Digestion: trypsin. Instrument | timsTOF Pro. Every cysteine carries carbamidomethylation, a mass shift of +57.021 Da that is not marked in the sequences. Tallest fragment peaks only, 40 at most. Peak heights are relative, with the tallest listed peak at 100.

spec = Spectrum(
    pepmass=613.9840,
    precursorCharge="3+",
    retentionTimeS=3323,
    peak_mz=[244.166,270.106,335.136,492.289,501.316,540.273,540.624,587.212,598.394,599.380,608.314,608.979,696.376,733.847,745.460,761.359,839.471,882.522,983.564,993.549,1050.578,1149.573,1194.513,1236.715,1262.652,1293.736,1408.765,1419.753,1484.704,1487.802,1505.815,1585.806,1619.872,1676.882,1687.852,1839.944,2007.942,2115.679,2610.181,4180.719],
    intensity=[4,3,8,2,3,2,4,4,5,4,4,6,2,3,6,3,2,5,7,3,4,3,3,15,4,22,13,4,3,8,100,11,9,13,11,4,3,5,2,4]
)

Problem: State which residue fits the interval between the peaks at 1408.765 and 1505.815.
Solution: The gap amounts to 97.050; the matching residue is proline (P) at residue mass 97.053.

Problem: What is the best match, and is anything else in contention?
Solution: YGNPDGPGVTHFGIALPK
Confidence in the match: 99%
Alternative assignments: -

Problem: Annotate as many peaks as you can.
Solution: 244.166 (y2); 598.394 (y6); 745.460 (y7); 882.522 (y8); 983.564 (y9); 492.289 (y9++); 1236.715 (y12); 1293.736 (y13); 1408.765 (y14); 1505.815 (y15); 1619.872 (y16); 540.624 (y16+++); 1676.882 (y17); 335.136 (b3); 696.376 (y14-NH3++); 1487.802 (y15-H2O); 587.212 (b6-NH3); 733.847 (b15-NH3++); 608.314 (p-NH3+++); 1839.944 (p)